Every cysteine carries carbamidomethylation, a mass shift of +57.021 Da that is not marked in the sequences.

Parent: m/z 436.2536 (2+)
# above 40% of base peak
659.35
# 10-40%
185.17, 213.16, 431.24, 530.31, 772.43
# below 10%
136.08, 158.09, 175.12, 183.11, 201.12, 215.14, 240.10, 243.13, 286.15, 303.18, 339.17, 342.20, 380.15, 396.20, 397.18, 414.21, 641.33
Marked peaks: y1 175.12 | y2 303.18 | y3 431.24 | y4 530.31 | y5 659.35 | y6 772.43 | b2 213.16 | b3 342.20 | y1-NH3 158.09 | y2-NH3 286.15 | y3-NH3 414.21 | y5-H2O 641.33 | a2 185.17 | int. LE-CO 215.14 | int. LE 243.13
Peptide call: VLEVQQR
Probability correct: 99%
Chemical formula: C37H66N12O12; Precursor error: +0.4 ppm

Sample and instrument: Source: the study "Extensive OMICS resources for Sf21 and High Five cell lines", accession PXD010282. Species in the dataset: Spodoptera frugiperda and Trichoplusia ni. Sample conditions: strain: High Five; material: cells; extract: tryptic peptides, high pH reversed-phase prefractionated; method: MaxQuant Andromeda peak list, HCD FTMS. Proteins were proteolysed with trypsin. Fragments with a clear isotope pattern were recalculated as singly charged ions.